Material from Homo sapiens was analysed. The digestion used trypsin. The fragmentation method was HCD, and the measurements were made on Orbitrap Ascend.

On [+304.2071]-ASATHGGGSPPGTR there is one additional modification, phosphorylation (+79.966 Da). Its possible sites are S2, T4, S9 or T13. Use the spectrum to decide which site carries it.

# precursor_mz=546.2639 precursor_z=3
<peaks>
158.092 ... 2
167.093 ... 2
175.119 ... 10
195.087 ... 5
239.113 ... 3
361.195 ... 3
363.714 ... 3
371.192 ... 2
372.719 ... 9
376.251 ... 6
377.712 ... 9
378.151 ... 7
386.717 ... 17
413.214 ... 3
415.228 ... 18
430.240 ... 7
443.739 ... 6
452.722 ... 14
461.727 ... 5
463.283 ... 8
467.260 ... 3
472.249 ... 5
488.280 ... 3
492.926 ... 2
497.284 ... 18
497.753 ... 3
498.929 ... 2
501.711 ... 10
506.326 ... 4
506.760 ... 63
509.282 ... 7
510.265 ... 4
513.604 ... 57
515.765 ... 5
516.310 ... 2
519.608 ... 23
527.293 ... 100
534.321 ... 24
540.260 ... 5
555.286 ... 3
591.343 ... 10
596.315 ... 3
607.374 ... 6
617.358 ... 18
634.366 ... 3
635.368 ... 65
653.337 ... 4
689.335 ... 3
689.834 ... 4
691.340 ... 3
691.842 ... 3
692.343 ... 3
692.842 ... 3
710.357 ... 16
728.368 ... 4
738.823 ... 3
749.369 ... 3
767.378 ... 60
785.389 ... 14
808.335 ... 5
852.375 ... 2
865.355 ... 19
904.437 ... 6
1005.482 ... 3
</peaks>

The site that agrees with y4 at 430.240 and y5 at 527.293 is S9 and not T13. Ion evidence (b6 2+ at 415.228, b4 at 635.368 and y9 at 865.355) fits S9, not T4. The ions b3 at 534.321, b4 at 635.368 and y9 at 865.355 fit S9 and not S2. The site is S9: [+304.2071]-ASATHGGGS[+79.9663]PPGTR.

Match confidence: confident, 99%
Peak identities:
175.119,y1
430.240,y4
527.293,y5
808.335,y8
865.355,y9
501.711,y10 2+
376.251,b1
463.283,b2
534.321,b3
635.368,b4
386.717,b5 2+
415.228,b6 2+
443.739,b7 2+
472.249,b8 2+
158.092,y1-NH3
413.214,y4-NH3
509.282,y5-H2O
510.265,y5-NH3
596.315,y6-H3PO4
653.337,y7-H3PO4
710.357,y8-H3PO4
767.378,y9-H3PO4
904.437,y10-H3PO4
452.722,y10-H3PO4 2+
1005.482,y11-H3PO4
516.310,b3-H2O
617.358,b4-H2O
377.712,b5-H2O 2+
506.760,b9-H3PO4 2+
555.286,b10-H3PO4 2+
506.326,a3
607.374,a4
513.604,prec-H3PO4 3+
540.260,prec-H2O 3+
167.093,int(HG-CO)
195.087,int(HG)
239.113,int(TH)